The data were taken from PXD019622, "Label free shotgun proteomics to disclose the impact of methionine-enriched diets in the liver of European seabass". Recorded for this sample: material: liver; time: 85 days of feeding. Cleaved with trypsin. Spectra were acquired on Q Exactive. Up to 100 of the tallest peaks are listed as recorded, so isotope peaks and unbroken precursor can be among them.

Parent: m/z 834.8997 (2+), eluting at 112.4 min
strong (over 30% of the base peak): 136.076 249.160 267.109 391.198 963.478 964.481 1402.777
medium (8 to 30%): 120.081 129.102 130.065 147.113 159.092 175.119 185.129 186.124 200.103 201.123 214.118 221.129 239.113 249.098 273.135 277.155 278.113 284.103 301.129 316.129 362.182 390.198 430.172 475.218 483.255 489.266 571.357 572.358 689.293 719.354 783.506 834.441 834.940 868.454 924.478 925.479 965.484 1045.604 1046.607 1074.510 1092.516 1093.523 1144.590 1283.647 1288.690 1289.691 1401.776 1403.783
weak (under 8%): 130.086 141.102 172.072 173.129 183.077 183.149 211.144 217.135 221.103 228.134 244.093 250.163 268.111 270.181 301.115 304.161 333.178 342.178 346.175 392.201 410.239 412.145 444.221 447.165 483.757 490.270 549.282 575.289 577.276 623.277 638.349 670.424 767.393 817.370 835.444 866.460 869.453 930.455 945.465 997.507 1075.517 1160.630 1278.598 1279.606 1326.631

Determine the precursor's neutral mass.
1667.785 Da, the result of (m/z minus 1.00728) times 2.

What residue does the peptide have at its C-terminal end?
It is lysine (K).

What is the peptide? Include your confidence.
LYNWEPFTEVGADK (almost certain)

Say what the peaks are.
immonium F 120.081
y(1)-H2O 129.102
y(1)-NH3 130.086
immonium Y 136.076
y(1) 147.113
immonium W 159.092
internal-VGA 228.134
internal-GAD 244.093
a(2) 249.160
a(2) isotope 250.163
b(2) 277.155
y(3) 333.178
internal-PFT 346.175
y(4) 390.198
b(3) 391.198
b(3) isotope 392.201
internal-NWE 430.172
internal-EPFT 475.218
y(5) 489.266
y(5) isotope 490.270
a(4) 549.282
b(4) 577.276
b(5)-NH3 689.293
y(7) 719.354
y(9)-H2O 945.465
y(9) 963.478
y(9) isotope 964.481
y(9) 2nd isotope 965.484
y(10)-H2O 1074.510
y(10)-H2O isotope 1075.517
y(10) 1092.516
y(10) isotope 1093.523
y(11) 1278.598
y(11) isotope 1279.606
Likely co-fragmented peptide: HELGADFDLVPSLVR (2+, m/z 834.44): y(1) 175.119, b(2) 267.109, y(5) 571.357, b(6) 623.277, y(6) 670.424, y(7) 783.506, y(9) 1045.604, y(10) 1160.630, y(12) 1288.690, y(13) 1401.776